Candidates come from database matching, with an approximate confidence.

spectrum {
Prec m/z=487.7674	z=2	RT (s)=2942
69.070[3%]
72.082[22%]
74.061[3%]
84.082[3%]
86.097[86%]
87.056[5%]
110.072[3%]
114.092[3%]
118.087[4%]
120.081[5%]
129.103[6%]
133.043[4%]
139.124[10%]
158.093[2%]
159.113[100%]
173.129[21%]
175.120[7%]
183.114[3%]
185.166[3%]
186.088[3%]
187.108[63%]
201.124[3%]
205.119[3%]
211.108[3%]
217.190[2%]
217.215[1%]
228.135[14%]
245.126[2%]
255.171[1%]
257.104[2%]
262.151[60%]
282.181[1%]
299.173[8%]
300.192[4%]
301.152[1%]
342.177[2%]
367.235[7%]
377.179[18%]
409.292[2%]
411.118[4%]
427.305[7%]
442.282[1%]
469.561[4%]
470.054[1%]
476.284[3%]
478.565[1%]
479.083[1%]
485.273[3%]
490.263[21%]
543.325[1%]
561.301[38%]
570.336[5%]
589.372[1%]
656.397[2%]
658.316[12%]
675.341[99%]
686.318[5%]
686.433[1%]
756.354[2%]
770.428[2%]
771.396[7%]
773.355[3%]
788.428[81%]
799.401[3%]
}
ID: SVINAIDSR
Confidence: 99%
Modifications: none
Monoisotopic mass: 973.5193 Da
Precursor error: +1.0 ppm
Bonds covered: 7 of 8
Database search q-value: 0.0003
From protein: RB1-inducible coiled-coil protein 1 (RB1CC1, Q8TDY2)
Taxon: Homo sapiens
Precursor neutral mass: 973.520 Da
Explained peaks: 72.082 = imm(V); 86.097 = imm(L/I); 87.056 = imm(N); 158.093 = y1-NH3; 159.113 = a2; 175.120 = y1; 186.088 = NA internal; 187.108 = b2; 228.135 = IN internal; 245.126 = y2-NH3; 262.151 = y2; 282.181 = b3-H2O; 299.173 = INA internal; 300.192 = b3; 377.179 = y3; 485.273 = b5; 490.263 = y4; 561.301 = y5; 658.316 = y6-NH3; 675.341 = y6; 771.396 = y7-NH3; 788.428 = y7

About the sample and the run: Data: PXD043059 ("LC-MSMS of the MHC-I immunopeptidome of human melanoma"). The sample was sourced from Homo sapiens. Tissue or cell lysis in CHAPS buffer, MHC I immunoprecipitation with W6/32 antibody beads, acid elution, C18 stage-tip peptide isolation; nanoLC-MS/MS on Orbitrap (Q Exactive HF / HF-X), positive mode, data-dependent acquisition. The sample: extract: MHC class I immunoprecipitated peptides. There was no protease digestion in this experiment.